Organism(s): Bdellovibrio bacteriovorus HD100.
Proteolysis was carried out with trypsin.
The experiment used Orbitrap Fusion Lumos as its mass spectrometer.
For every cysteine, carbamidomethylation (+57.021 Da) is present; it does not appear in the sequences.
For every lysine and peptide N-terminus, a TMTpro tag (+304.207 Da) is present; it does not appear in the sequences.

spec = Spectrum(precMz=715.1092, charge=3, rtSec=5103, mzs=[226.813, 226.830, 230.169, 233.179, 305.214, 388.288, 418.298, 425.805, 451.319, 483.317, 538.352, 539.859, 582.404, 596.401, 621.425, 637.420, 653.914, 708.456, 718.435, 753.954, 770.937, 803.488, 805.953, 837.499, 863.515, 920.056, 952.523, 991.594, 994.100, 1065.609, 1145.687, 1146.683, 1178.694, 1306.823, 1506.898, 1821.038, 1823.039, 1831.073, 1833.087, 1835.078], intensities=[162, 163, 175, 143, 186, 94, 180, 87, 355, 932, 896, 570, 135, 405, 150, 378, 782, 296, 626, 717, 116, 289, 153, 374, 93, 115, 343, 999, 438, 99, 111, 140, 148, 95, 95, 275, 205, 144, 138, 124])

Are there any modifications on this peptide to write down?
No, none to report.

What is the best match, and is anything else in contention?
LKDLIDEAVSK (99%)

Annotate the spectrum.
- y1, 451.319
- y2, 538.352
- y3, 637.420
- y4, 708.456
- y5, 837.499
- y6, 952.523
- y7, 1065.609
- y8, 1178.694
- y10++, 863.515
- b1, 418.298
- b2++, 425.805
- b3++, 483.317
- b4++, 539.859
- b5++, 596.401
- b6, 1306.823
- b6++, 653.914
- b7++, 718.435
- b8, 1506.898
- b8++, 753.954
- b9++, 803.488
- tag ion, 305.214